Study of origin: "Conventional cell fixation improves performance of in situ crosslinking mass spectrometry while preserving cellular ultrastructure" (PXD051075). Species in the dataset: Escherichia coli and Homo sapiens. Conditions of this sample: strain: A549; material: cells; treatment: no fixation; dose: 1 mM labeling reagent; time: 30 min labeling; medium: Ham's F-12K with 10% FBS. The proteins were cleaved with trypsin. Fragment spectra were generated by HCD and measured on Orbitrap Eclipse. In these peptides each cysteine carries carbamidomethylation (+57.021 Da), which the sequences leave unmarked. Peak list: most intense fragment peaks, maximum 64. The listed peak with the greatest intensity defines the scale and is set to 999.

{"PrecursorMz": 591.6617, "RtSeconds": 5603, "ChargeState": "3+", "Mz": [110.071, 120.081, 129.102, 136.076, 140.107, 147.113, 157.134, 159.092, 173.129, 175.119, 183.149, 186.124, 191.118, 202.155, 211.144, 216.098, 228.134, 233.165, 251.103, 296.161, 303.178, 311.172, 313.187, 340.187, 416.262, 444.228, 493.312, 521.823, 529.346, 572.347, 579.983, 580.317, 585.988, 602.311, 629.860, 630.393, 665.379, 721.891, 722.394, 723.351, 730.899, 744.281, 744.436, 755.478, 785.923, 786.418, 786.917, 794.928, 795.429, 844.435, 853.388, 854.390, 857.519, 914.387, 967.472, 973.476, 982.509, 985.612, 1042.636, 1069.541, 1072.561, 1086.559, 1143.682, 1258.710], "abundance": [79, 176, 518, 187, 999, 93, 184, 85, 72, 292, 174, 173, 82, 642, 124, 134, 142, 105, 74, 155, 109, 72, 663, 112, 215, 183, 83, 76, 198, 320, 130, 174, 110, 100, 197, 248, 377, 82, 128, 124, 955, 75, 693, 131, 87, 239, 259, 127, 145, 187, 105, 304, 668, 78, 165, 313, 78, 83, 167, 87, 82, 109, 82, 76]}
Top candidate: K(prop)QMADTGKLNTLLQR (confidence 0.90)
Mods: propionylation on K1
Molecular formula: C75H133N23O24S
Backbone bonds with an ion: 14 of 14
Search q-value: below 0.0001
Observed mass: 1771.963 Da
Order taken from the database: none
Fragment ions:
157.134 → a1
175.119 → y1
186.124 → internal-GK
216.098 → internal-NT
228.134 → internal-LN
296.161 → b2-NH3
303.178 → y2
313.187 → b2
416.262 → y3
444.228 → b3
493.312 → y8(2+)
521.823 → y9(2+)
529.346 → y4
572.347 → y10(2+)
585.988 → precursor-NH3(3+)
629.860 → y11(2+)
630.393 → y5
665.379 → y12(2+)
721.891 → y13-H2O(2+)
722.394 → y13-H2O(2+) M+1
730.899 → y13(2+)
744.436 → y6
785.923 → y14-H2O(2+)
786.418 → y14-NH3(2+)
786.917 → y14-NH3(2+) M+1
794.928 → y14(2+)
795.429 → y14(2+) M+1
857.519 → y7
985.612 → y8
1042.636 → y9
1143.682 → y10
1258.710 → y11